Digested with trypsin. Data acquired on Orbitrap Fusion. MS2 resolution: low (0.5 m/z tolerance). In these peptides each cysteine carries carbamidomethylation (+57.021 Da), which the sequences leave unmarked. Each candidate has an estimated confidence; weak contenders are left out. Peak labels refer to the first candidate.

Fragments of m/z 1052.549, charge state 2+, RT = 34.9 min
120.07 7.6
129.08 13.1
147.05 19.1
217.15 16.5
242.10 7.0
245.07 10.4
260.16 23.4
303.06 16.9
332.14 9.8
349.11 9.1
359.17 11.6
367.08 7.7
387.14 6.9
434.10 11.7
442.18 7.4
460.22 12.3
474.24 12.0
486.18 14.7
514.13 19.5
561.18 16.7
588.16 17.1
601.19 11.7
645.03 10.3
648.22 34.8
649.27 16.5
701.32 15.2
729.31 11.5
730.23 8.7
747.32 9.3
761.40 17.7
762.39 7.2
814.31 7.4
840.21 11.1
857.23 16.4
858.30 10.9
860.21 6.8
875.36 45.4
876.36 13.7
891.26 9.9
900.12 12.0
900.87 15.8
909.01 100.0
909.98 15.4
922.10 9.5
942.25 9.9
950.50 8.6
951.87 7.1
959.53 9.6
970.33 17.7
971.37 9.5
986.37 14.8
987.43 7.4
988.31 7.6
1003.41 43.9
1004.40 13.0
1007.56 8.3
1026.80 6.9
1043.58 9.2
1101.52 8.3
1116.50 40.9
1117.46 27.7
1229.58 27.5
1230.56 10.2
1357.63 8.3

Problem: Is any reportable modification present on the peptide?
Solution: Nope.

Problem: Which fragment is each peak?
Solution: 147.05 is y1, 260.16 is y2, 359.17 is y3, 474.24 is y4, 561.18 is y5, 648.22 is y6, 761.40 is y7, 875.36 is y8, 1003.41 is y9, 1116.50 is y10, 1229.58 is y11, 1357.63 is y12, 860.21 is y15++, 909.01 is y16++, 959.53 is y17++, 747.32 is b7, 988.31 is b9, 1101.52 is b10, 129.08 is y1-H2O, 242.10 is y2-H2O, 986.37 is y9-NH3, 950.50 is y17-H2O++, 367.08 is b4-H2O, 514.13 is b5-H2O, 601.19 is b6-H2O, 857.23 is b8-H2O, 970.33 is b9-H2O, 1043.58 is precursor-H2O++, 120.07 is imm(F), 649.27 is y6 iso1, 762.39 is y7 iso1, 876.36 is y8 iso1, 987.43 is y9-NH3 iso1, 1004.40 is y9 iso1, 1117.46 is y10 iso1, 1230.56 is y11 iso1

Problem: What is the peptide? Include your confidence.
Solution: EGTPFSQQLLQNLSSDVLK
Posterior probability: 0.99
Also possible: none

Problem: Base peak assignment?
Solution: The ion at m/z 909.01 is y16++, corresponding to the last 16 residues (PFSQQLLQNLSSDVLK), charge 2+.

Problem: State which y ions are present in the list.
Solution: y1, y2, y3, y4, y5, y6, y7, y8, y9, y10, y11, y12, y15, y16 and y17.

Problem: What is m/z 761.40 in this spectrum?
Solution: The annotation at m/z 761.40 is y7, which stands for the last 7 residues (LSSDVLK), charge 1+.

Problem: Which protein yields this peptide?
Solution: Protein penguin (peng, O61345, Drosophila melanogaster), residues 660 to 678.